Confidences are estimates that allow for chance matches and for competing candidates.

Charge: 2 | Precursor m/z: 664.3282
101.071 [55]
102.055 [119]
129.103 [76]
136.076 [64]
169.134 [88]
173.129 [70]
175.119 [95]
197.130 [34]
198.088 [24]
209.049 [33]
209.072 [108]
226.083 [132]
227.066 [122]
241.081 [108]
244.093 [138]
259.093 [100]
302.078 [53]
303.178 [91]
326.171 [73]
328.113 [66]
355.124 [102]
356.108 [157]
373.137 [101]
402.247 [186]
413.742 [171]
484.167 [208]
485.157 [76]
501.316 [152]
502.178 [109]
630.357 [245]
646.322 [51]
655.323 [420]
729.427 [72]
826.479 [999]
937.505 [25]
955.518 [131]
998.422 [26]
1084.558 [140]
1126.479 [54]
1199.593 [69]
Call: QDEEPVEVVQR
Probability correct: 0.99
Modifications: none; Elemental formula: C55H90N16O22; Mass error: +0.2 ppm; Backbone bonds with an ion: 10 of 10; Protein: Ubiquitin-like-specific protease 1A (ULP1A, Q8GYL3); Protein positions: 256-266; Order taken from the database: none
Identified fragments:
101.071 → a1
102.055 → imm. E
169.134 → int. PV-CO
175.119 → y1
197.130 → int. PV
226.083 → b2-H2O
227.066 → b2-NH3
241.081 → int. EE-H2O
244.093 → b2
259.093 → int. EE
303.178 → y2
326.171 → int. EPV
355.124 → b3-H2O
356.108 → b3-NH3
373.137 → b3
402.247 → y3
413.742 → y7 2+
484.167 → b4-H2O
485.157 → b4-NH3
501.316 → y4
502.178 → b4
630.357 → y5
655.323 → precursor-H2O 2+
729.427 → y6
826.479 → y7
937.505 → y8-H2O
955.518 → y8
1084.558 → y9
1199.593 → y10

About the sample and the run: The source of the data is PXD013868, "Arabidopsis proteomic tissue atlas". Sample from Arabidopsis thaliana. Recorded for this sample: strain: Columbia-0; genotype: wild type. Enzyme: trypsin. How were the spectra acquired? On Q Exactive HF, using HCD.